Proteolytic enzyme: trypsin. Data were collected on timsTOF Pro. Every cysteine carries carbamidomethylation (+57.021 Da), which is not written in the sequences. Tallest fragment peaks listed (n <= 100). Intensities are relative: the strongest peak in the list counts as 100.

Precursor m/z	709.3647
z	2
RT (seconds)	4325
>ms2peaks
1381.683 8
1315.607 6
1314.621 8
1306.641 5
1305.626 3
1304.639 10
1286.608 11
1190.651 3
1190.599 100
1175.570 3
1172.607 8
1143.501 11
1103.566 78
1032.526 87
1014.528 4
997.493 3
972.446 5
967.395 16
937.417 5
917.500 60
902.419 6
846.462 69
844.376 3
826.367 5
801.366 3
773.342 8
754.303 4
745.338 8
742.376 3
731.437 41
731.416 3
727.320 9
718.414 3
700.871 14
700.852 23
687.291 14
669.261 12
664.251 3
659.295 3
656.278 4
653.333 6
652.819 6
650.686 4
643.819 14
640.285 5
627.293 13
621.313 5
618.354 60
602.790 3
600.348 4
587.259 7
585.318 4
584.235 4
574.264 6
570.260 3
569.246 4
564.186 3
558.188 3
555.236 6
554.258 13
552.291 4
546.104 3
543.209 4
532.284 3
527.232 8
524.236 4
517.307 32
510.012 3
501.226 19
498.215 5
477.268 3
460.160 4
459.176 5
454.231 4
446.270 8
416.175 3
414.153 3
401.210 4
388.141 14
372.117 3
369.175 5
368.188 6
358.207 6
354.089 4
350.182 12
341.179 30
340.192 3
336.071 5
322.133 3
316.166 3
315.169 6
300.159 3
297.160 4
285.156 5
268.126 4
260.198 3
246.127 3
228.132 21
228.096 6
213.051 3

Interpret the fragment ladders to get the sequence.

From precursor m/z 709.3647 and charge 2+, the neutral mass comes to 1416.715 Da.

y fragments, read from the C-terminus, starting with one water and one proton (19.018):
y2 260.198: +241.180 = a gap (could be K + L/I, in either order)
y3 446.270: +186.072 = W
y4 517.307: +71.037 = A
y5 618.354: +101.047 = T
y6 731.437: +113.083 = L/I
y7 846.462: +115.025 = D
y8 917.500: +71.038 = A
y9 1032.526: +115.026 = D
y10 1103.566: +71.040 = A
y11 1190.599: +87.033 = S
y12 1304.639: +114.040 = N
Step from the final y ion to the whole peptide (MH+): 113.08 = L/I

Reading the b ions from the N-terminus, with a proton (1.007) as the start:
b2 228.132: +227.125 = a gap (could be A + R, or L/I + N, or Q + V, in either order)
b3 315.169: +87.037 = S
b5 501.226: +186.057 = a gap (could be A + D, or E + G, in either order)
b? 687.291: +186.065 = a gap (could be W, or A + D, or E + G, in either order)
b? 972.446: +285.155 = a gap (could be E + R, or V + W, in either order)
From the last b ion to the whole peptide (MH+, less water): 427.27 = unidentified residues

Together the steps give LNSADADLTAW(241.180 Da), with each open stretch written as its mass. L = Leu or Ile.

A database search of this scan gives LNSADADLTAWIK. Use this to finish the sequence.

241.180 = IK (calculated 241.179)
Whole peptide: calculated 1416.725 Da, measured 1416.715.

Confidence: very high, 99%
Labelled peaks:
- 228.13: b_2
- 260.20: y_2
- 315.17: b_3
- 368.19: b_4-H2O
- 369.18: b_4-NH3
- 388.14: internal NSAD
- 446.27: y_3
- 501.23: b_5
- 517.31: y_4
- 552.29: y_10++
- 554.26: b_6-H2O
- 555.24: b_6-NH3
- 600.35: y_5-H2O
- 618.35: y_5
- 643.82: y_12-H2O++
- 652.82: y_12++
- 659.30: a_7
- 687.29: b_7
- 700.85: prec-NH3++
- 731.44: y_6
- 846.46: y_7
- 917.50: y_8
- 972.45: b_10
- 1014.53: y_9-H2O
- 1032.53: y_9
- 1103.57: y_10
- 1190.60: y_11
- 1286.61: y_12-H2O
- 1304.64: y_12